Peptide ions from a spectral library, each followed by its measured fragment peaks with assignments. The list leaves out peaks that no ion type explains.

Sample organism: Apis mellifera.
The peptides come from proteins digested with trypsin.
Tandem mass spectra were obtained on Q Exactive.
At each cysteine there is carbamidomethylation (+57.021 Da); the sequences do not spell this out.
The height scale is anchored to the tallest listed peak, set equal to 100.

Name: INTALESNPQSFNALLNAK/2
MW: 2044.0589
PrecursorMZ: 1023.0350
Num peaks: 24
120.081 6 imm F
129.102 7 y1-H2O
216.098 20 int NT
218.149 5 y2
226.118 5 int PQ
228.134 26 b2
243.133 6 int LE
287.134 16 int NTA
311.171 20 b3-H2O
329.182 16 b3
332.192 15 y3
382.205 14 b4-H2O
400.217 20 b4
445.276 20 y4
558.359 13 y5
574.263 5 int PQSFN
642.349 5 b6
645.294 5 int PQSFNA
743.435 16 y7
977.528 16 y9
1185.620 8 y11-NH3
1202.653 100 y11
1316.688 7 y12
1403.713 18 y13
Match confidence: confident